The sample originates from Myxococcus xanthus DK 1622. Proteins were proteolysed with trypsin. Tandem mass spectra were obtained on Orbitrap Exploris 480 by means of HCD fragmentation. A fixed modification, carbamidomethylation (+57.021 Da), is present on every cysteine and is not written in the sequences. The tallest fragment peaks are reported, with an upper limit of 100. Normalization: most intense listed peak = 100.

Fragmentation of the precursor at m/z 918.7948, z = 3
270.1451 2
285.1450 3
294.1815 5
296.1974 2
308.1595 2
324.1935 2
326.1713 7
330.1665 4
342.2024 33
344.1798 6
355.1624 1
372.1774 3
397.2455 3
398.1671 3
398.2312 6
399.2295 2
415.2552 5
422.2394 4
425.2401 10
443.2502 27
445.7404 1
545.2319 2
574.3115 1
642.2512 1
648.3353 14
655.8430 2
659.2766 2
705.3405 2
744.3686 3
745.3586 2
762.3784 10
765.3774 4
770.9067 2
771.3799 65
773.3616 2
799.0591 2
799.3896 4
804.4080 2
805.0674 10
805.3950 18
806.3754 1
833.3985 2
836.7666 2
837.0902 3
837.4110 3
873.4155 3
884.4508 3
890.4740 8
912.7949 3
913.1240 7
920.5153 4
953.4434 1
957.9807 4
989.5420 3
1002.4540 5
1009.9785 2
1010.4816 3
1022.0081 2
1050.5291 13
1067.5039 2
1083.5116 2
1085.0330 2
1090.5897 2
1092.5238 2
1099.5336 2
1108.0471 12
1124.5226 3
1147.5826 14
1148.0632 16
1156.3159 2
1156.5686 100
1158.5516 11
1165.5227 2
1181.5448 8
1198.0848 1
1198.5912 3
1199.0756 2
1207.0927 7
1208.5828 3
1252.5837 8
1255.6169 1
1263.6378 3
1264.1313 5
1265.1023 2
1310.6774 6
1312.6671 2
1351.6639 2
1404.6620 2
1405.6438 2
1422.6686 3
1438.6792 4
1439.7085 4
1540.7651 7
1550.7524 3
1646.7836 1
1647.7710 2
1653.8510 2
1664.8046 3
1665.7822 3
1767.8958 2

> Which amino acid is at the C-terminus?
The residue is lysine (K).

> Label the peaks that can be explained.
294.1815: y2, 422.2394: y3, 648.3353: y5, 762.3784: y6, 890.4740: y7, 445.7404: y7 2+, 989.5420: y8, 1090.5897: y9, 574.3115: y10 2+, 1310.6774: y11, 655.8430: y11 2+, 1439.7085: y12, 1540.7651: y13, 1653.8510: y14, 1767.8958: y15, 884.4508: y15 2+, 957.9807: y16 2+, 1022.0081: y17 2+, 1050.5291: y18 2+, 1108.0471: y19 2+, 1156.5686: y20 2+, 1207.0927: y21 2+, 1263.6378: y22 2+, 342.2024: b3, 443.2502: b4, 744.3686: y6-H2O, 745.3586: y6-NH3, 1099.5336: y19-NH3 2+, 1148.0632: y20-NH3 2+, 1198.0848: y21-H2O 2+, 324.1935: b3-H2O, 425.2401: b4-H2O, 1083.5116: b10-H2O, 1646.7836: b15-H2O, 1647.7710: b15-NH3, 1158.5516: b21-NH3 2+, 415.2552: a4, 912.7949: p-H2O 3+, 913.1240: p-NH3 3+, 326.1713: internal ELT-H2O, 344.1798: internal ELT, 355.1624: internal PEQ, 398.1671: internal PN[Deamidated]GQ, 545.2319: internal PN[Deamidated]GQF, 659.2766: internal PN[Deamidated]GQFN, 1198.5912: y21-H2O 2+ M+1, 1264.1313: y22 2+ M+1

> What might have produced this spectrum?
VELTPN[Deamidated]GQFNITEYGTVKNPEQFK (confidence 0.99)

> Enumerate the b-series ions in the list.
b3 and b4.

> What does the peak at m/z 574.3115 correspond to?
m/z 574.3115: y10 2+, the last 10 residues (GTVKNPEQFK), charge 2+.

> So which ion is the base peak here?
The peak at m/z 1156.5686 belongs to y20 2+, i.e. the last 20 residues (PNGQFNITEYGTVKNPEQFK), charge 2+.

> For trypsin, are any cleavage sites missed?
1 in total, after K18.